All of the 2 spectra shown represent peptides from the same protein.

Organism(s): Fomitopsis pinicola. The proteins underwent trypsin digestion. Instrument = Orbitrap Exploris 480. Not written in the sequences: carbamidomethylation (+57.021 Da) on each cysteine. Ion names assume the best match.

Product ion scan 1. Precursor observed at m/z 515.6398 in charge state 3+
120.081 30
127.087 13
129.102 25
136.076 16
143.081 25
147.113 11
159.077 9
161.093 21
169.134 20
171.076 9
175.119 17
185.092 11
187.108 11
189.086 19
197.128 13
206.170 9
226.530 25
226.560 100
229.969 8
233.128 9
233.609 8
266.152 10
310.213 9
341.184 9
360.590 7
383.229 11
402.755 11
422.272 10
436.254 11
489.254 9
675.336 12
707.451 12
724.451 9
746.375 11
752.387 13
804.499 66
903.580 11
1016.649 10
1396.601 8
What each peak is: 120.081: Imm-F; 129.102: y(1)-H2O; 147.113: y(1); 161.093: a(2); 171.076: b(2)-H2O; 189.086: b(2); 310.213: int PVL; 341.184: int SGPV; 383.229: int VPSV; 402.755: y(7)²⁺; 422.272: y(3); 707.451: y(6); 804.499: y(7); 903.580: y(8); 1016.649: y(9)
Leading candidate: STSGPVLVPSVVFKK, probability 0.99

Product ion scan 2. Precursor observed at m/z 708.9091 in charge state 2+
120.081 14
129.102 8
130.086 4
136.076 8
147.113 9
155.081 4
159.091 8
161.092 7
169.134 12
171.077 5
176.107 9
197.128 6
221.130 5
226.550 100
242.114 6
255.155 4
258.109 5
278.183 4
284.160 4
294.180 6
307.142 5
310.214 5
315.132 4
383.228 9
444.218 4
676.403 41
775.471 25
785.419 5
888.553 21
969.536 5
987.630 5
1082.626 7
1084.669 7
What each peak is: 120.081: Imm-F; 129.102: y(1)-H2O; 130.086: y(1)-NH3; 147.113: y(1); 155.081: int GP; 161.092: a(2); 169.134: int PV-CO; 171.077: b(2)-H2O; 197.128: int PV; 242.114: int SGP; 258.109: b(3)-H2O; 284.160: int VPS; 294.180: y(2); 310.214: int PVL; 315.132: b(4)-H2O; 383.228: int VPSV; 676.403: y(6); 775.471: y(7); 888.553: y(8); 987.630: y(9); 1084.669: y(10)
Leading candidate: STSGPVLVPSVVFK, probability 0.99

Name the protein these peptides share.
Uncharacterized protein (FOMPIDRAFT_66542, S8DST3, Fomitopsis schrenkii).

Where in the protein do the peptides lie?
STSGPVLVPSVVFK (341-354), STSGPVLVPSVVFKK (341-355).

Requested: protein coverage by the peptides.
The sequence coverage is 15 of 548 residues, equal to 3%.